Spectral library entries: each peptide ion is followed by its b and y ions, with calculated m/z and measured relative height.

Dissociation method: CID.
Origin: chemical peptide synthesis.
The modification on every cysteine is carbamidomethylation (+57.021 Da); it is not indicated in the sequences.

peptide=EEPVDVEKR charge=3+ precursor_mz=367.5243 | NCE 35
* 152.111(1) (y_2^2)
* 175.119(1) (y_1)
* 216.632(1) (y_3^2)
* 259.092(9) (b_2)
* 266.166(21) (y_4^2)
* 303.214(3) (y_2)
* 323.680(250) (y_5^2)
* 373.214(31) (y_6^2)
* 421.740(999) (y_7^2)
* 432.257(1) (y_3)
* 455.214(1) (b_4)
* 463.727(1) (b_8^2)
* 486.261(1) (y_8^2)
* 531.325(1) (y_4)
* 570.241(1) (b_5)
* 646.352(2) (y_5)
* 669.309(1) (b_6)
* 745.420(1) (y_6)
* 798.352(1) (b_7)

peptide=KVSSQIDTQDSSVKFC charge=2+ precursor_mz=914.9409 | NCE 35
* 315.203(25) (b_3)
* 326.117(154) (y_2)
* 402.235(49) (b_4)
* 430.230(7) (b_8^2)
* 454.212(390) (y_3)
* 494.259(14) (b_9^2)
* 530.293(53) (b_5)
* 536.242(10) (y_9^2)
* 553.280(81) (y_4)
* 595.288(24) (b_11^2)
* 640.312(88) (y_5)
* 643.377(207) (b_6)
* 650.298(11) (y_11^2)
* 688.339(29) (b_13^2)
* 714.327(21) (y_12^2)
* 727.344(461) (y_6)
* 752.386(75) (b_14^2)
* 758.404(702) (b_7)
* 801.359(31) (y_14^2)
* 825.920(999) (b_15^2)
* 842.371(206) (y_7)
* 850.893(95) (y_15^2)
* 859.452(115) (b_8)
* 970.430(78) (y_8)
* 987.511(149) (b_9)
* 1071.478(662) (y_9)
* 1102.537(683) (b_10)
* 1186.505(412) (y_10)
* 1189.570(119) (b_11)
* 1276.602(151) (b_12)
* 1299.589(217) (y_11)
* 1375.670(868) (b_13)
* 1427.647(29) (y_12)
* 1503.765(195) (b_14)
* 1514.679(78) (y_13)
* 1601.711(211) (y_14)
* 1650.833(15) (b_15)
* 1700.780(44) (y_15)

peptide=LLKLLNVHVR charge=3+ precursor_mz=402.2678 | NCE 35
* 175.119(47) (y_1)
* 206.127(49) (y_3^2)
* 227.175(114) (b_2)
* 255.661(30) (y_4^2)
* 274.187(90) (y_2)
* 291.223(1) (b_5^2)
* 312.682(39) (y_5^2)
* 348.244(19) (b_6^2)
* 355.270(19) (b_3)
* 369.224(98) (y_6^2)
* 411.246(169) (y_3)
* 425.767(250) (y_7^2)
* 466.308(27) (b_8^2)
* 468.354(28) (b_4)
* 489.814(999) (y_8^2)
* 510.315(44) (y_4)
* 515.842(10) (b_9^2)
* 546.356(367) (y_9^2)
* 581.438(16) (b_5)
* 624.358(68) (y_5)
* 695.481(35) (b_6)
* 737.442(50) (y_6)
* 794.550(14) (b_7)
* 850.526(51) (y_7)

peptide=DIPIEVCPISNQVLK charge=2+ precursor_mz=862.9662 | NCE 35
* 326.171(6) (b_3)
* 359.265(8) (y_3)
* 401.245(6) (y_7^2)
* 439.255(31) (b_4)
* 487.324(9) (y_4)
* 568.298(42) (b_5)
* 579.321(7) (y_10^2)
* 601.367(55) (y_5)
* 667.366(146) (b_6)
* 688.399(76) (y_6)
* 700.384(42) (y_12^2)
* 748.911(999) (y_13^2)
* 801.483(19) (y_7)
* 805.453(11) (y_14^2)
* 827.397(208) (b_7)
* 898.536(155) (y_8)
* 924.450(3) (b_8)
* 1037.534(37) (b_9)
* 1058.566(236) (y_9)
* 1124.566(16) (b_10)
* 1157.635(87) (y_10)
* 1238.609(12) (b_11)
* 1286.677(70) (y_11)
* 1399.761(16) (y_12)
* 1465.736(13) (b_13)
* 1496.814(12) (y_13)
* 1578.820(16) (b_14)